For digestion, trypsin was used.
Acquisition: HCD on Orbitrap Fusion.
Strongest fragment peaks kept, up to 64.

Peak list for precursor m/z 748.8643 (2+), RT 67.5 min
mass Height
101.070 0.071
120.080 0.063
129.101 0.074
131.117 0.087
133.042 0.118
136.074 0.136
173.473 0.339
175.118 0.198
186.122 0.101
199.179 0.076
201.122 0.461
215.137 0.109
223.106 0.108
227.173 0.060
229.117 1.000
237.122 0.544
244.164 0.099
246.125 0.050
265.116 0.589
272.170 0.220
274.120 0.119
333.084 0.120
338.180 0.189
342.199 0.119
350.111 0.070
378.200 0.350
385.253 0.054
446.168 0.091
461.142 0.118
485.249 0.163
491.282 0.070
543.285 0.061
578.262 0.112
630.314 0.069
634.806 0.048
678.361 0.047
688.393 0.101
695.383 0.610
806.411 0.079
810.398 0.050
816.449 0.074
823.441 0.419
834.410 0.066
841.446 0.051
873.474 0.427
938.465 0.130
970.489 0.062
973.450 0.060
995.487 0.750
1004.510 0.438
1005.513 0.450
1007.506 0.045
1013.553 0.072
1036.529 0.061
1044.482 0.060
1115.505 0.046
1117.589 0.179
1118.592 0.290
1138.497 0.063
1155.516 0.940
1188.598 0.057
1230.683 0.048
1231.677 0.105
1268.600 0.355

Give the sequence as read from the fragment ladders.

Precursor m/z 748.8643, charge 2+, neutral mass 1495.714 Da.

Start at 19.018 (water plus a proton) and follow the y series from the C-terminus:
y1 175.118: +156.100 = R
y2 338.180: +163.062 = Y
y3 485.249: +147.069 = F
y5 695.383: +210.134 = a gap (could be L/I + P, in either order)
y6 823.441: +128.058 = Q
y7 938.465: +115.024 = D
y8 995.487: +57.022 = G
y9 1155.516: +160.029 = C(+57.02)
y10 1268.600: +113.084 = L/I
End of the y ladder to MH+: 228.12 = a gap (could be D + L/I, or E + V, in either order)

b series, read from the N-terminus, beginning at a proton (1.007):
b2 229.117: +228.110 = a gap (could be D + L/I, or E + V, or M + P, in either order)
b3 342.199: +113.082 = L/I

These singly charged ions give only part of the sequence: <228.110>LC[+57.0215]GDQ<210.134>FYR. L is written for L/I.

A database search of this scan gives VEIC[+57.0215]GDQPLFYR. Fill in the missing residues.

VE weighs 228.111, for the gap of 228.110.
PL weighs 210.137, for the gap of 210.134.
The whole peptide comes to 1495.713 Da, against 1495.714 measured.

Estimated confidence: 0.99
Interpreted peaks: [(101.07, "imm. Q"), (120.08, "imm. F"), (133.04, "imm. C(cam)"), (136.07, "imm. Y"), (175.12, "y1"), (201.12, "a2"), (229.12, "b2"), (246.13, "IC[+57.0215]-28 internal"), (274.12, "IC[+57.0215] internal"), (333.08, "C[+57.0215]GD internal"), (338.18, "y2"), (342.20, "b3"), (446.17, "IC[+57.0215]GD internal"), (461.14, "C[+57.0215]GDQ internal"), (485.25, "y3"), (578.26, "y9(2+)"), (634.81, "y10(2+)"), (678.36, "y5-17"), (695.38, "y5"), (806.41, "y6-17"), (823.44, "y6"), (938.47, "y7"), (995.49, "y8"), (1138.50, "y9-17"), (1155.52, "y9"), (1268.60, "y10")]